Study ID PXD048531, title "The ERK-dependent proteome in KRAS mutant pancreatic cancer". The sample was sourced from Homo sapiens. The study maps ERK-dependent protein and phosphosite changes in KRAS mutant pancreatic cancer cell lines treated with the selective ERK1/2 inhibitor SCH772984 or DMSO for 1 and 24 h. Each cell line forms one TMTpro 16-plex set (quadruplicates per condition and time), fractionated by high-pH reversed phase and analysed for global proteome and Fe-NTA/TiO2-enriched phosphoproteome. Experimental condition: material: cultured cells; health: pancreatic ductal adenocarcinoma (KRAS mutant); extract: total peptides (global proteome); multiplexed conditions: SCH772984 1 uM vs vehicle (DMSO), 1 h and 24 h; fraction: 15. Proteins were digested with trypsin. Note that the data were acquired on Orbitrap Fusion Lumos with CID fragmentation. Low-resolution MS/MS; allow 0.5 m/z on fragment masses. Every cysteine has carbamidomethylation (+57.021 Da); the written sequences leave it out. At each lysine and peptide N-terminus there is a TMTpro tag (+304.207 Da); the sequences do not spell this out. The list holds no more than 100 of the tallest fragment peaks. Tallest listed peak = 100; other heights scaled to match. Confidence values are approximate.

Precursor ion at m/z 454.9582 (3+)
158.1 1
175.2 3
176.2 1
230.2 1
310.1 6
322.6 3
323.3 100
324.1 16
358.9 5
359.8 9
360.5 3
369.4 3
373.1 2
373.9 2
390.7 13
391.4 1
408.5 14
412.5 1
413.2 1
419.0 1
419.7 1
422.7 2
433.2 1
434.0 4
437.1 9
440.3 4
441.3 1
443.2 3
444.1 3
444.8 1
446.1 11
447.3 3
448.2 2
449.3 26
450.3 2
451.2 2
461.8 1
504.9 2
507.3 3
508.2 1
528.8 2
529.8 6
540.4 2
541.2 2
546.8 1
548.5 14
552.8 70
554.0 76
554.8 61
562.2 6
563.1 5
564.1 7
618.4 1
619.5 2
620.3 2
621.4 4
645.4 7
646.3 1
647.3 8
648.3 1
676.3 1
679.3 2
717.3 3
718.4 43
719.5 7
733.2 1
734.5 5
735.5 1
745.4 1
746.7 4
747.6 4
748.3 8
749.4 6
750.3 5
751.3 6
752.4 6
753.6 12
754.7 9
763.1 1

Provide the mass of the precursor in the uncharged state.
In daltons, 1361.853, from (m/z − 1.00728) × 3.

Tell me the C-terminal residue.
K = lysine.

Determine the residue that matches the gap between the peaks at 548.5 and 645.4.
It works out to 96.9, which fits proline (P) (residue mass 97.1).

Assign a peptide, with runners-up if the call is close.
1. LGTAAPPK - 0.95

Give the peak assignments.
y1 (451.2), y2 (548.5), y3 (645.4), y3++ (323.3), y4++ (358.9), b4 (647.3), b4++ (324.1), b5 (718.4), b5++ (359.8), b6++ (408.5), precursor-H2O+++ (449.3), y3 iso1 (646.3), b4 iso1 (648.3), b5 iso1 (719.5)